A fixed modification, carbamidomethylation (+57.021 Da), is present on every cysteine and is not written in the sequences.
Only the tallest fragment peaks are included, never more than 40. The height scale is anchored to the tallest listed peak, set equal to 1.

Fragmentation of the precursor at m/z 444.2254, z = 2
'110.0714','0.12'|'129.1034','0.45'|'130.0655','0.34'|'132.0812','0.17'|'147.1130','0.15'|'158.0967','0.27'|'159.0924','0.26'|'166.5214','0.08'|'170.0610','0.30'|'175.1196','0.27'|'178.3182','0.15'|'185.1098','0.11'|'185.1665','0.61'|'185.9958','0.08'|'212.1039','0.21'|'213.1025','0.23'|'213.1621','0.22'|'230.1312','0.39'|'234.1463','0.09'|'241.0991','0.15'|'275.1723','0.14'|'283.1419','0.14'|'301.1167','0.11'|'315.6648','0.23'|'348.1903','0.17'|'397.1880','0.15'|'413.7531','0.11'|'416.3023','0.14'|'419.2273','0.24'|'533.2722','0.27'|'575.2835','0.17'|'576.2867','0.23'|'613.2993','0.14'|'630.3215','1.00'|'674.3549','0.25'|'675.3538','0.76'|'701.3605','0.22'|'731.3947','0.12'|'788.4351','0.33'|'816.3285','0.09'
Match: WAPNANSK
Match confidence: firm, 99%
Lower-ranked matches: nothing close
PTMs: none
Elemental formula: C39H58N12O12
Calculated mass: 886.4297 Da
Mass error: +7.4 ppm
Bond coverage: 7 of 7
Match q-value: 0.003
Stretches of unproven order: none
Ion assignments:
'110.0714','0.12' unassigned|'129.1034','0.45' y1-H2O|'130.0655','0.34' unassigned|'132.0812','0.17' unassigned|'147.1130','0.15' y1|'158.0967','0.27' unassigned|'159.0924','0.26' W immonium|'166.5214','0.08' unassigned|'170.0610','0.30' unassigned|'175.1196','0.27' unassigned|'178.3182','0.15' unassigned|'185.1098','0.11' unassigned|'185.1665','0.61' unassigned|'185.9958','0.08' unassigned|'212.1039','0.21' unassigned|'213.1025','0.23' unassigned|'213.1621','0.22' unassigned|'230.1312','0.39' a2|'234.1463','0.09' y2|'241.0991','0.15' unassigned|'275.1723','0.14' unassigned|'283.1419','0.14' APN internal|'301.1167','0.11' unassigned|'315.6648','0.23' y6^2+|'348.1903','0.17' y3|'397.1880','0.15' PNAN internal|'413.7531','0.11' unassigned|'416.3023','0.14' unassigned|'419.2273','0.24' y4|'533.2722','0.27' y5|'575.2835','0.17' unassigned|'576.2867','0.23' unassigned|'613.2993','0.14' y6-NH3|'630.3215','1.00' y6|'674.3549','0.25' unassigned|'675.3538','0.76' unassigned|'701.3605','0.22' y7|'731.3947','0.12' unassigned|'788.4351','0.33' unassigned|'816.3285','0.09' unassigned

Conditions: The digesting enzyme was trypsin. The peptide ions were fragmented by HCD; the mass spectrometer was Orbitrap Fusion Lumos.